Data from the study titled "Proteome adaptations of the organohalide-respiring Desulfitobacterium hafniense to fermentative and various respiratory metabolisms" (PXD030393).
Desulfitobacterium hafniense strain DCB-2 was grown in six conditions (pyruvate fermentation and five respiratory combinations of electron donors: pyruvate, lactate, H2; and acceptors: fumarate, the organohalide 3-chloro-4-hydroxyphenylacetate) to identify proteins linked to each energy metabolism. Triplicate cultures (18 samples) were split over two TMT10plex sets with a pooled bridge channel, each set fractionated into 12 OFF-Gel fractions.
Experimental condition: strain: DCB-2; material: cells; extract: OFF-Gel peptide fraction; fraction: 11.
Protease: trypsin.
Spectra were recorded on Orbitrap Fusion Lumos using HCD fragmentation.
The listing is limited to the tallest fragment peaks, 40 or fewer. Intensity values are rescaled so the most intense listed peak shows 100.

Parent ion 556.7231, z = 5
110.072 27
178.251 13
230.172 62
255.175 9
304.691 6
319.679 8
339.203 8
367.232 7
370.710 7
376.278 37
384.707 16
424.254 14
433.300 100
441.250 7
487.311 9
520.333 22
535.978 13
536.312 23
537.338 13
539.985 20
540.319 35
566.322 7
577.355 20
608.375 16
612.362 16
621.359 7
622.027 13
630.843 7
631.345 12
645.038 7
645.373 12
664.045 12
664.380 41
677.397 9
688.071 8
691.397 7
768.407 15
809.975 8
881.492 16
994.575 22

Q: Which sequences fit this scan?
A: [TMT6plex]-HGLAC[Carbamidomethyl]LLHEK[TMT6plex]PFAGVNGSGK[TMT6plex]
Probability: 99%

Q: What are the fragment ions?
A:
mz,ion
110.072,immonium H
230.172,intact tag
304.691,b4 2+
367.232,b1
376.278,y1
384.707,b5 2+
424.254,b2
433.300,y2
441.250,b6 2+
487.311,int. EK[TMT6plex]
520.333,y3
537.338,b3
539.985,b10 3+
540.319,b10 3+ isotope
566.322,b8 2+
577.355,y4
608.375,b4
621.359,b12 3+
630.843,b9 2+
645.038,b13 3+
645.373,b13 3+ isotope
664.045,b14 3+
691.397,y5
768.407,b5
881.492,b6
994.575,b7

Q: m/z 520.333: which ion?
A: m/z 520.333 is labelled y3, which refers to the last 3 residues (SGK), charge 1+.